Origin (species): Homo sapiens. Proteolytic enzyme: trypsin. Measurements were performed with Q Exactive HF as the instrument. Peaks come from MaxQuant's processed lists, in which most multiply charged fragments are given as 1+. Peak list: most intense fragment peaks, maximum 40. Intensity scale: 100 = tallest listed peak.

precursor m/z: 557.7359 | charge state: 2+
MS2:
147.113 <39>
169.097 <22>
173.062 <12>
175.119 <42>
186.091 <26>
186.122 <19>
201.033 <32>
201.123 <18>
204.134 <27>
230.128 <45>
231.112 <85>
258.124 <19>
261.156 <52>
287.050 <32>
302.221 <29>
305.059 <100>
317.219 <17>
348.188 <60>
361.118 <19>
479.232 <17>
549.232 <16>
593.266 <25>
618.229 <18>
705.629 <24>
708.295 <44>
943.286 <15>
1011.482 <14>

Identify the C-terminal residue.
Lysine, symbol K.

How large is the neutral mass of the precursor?
1113.457 Da, calculated as (m/z − 1.00728) × 2.

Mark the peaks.
147.113 (y1), 186.122 (y2-H2O), 204.134 (y2), 231.112 (y5-H2O++), 258.124 (b2-H2O), 261.156 (y3), 348.188 (y4), 361.118 (internal-MDN), 479.232 (y5), 549.232 (precursor-NH3++), 593.266 (y6), 618.229 (b5-H2O), 708.295 (y7)

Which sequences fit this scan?
- QFMDNMSGGK, 0.99

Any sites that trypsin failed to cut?
Count: 0.

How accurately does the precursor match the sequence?
By calculation the m/z is 557.7364, which means an error of -1.0 ppm.

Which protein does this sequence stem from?
Mediator of RNA polymerase II transcription subunit 13 (MED13, Q9UHV7), residues 1241 to 1250.